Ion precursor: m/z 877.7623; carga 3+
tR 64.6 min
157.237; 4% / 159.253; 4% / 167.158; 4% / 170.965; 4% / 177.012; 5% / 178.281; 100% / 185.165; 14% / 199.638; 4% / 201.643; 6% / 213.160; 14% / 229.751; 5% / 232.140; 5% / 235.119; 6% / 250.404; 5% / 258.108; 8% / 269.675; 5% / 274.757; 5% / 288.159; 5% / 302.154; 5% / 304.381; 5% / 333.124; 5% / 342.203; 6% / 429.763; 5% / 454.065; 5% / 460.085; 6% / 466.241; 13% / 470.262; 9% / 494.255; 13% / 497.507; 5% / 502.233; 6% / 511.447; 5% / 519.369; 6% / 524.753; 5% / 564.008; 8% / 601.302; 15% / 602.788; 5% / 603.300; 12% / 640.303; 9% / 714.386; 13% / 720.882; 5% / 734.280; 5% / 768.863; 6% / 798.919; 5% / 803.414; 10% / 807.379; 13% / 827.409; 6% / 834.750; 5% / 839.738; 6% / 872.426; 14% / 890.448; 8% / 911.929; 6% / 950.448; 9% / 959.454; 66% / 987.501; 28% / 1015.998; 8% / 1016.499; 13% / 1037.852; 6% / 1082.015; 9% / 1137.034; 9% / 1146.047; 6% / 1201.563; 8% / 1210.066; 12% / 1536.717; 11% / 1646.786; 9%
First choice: VLEQMIPHFSGSFGNPSSIHSFGR [99%]
Modified residues: none; Formula: C118H175N33O34S; Monoisotopic mass: 2630.2700 Da; Matched intensity: 50%; Cleavages seen: 12 of 23; Protein match: Putative cysteine desulfurase IscS 1 (iscS1, O34599); Residues: 18-41; Observed mass: 2630.265 Da
Marked peaks:
a2: 185.165
b2: 213.160
y2: 232.140
int(PH): 235.119
int(EQ): 258.108
y5(2+): 302.154
b3: 342.203
y4: 466.241
b4: 470.262
y9(2+): 494.255
int(LEQM): 502.233
b5: 601.302
y5: 603.300
b6: 714.386
y15(2+): 768.863
y7: 803.414
y8: 890.448
y18-18(2+): 950.448
y18(2+): 959.454
y9: 987.501
y19(2+): 1015.998
y19(2+) 13C: 1016.499
y21-17(2+): 1137.034
y22-17(2+): 1201.563
y22(2+): 1210.066
y15: 1536.717

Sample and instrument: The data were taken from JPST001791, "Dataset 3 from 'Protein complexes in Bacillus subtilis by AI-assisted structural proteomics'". The sample analysed here came from Bacillus subtilis subsp. subtilis str. 168. Sample details: strain: 168; material: cells, soluble proteome; treatment: in-cell crosslinking with DSSO; extract: crosslinked peptides enriched by cation exchange and size exclusion chromatography. The peptides result from digestion with trypsin. The instrument in this experiment was Orbitrap Fusion Lumos.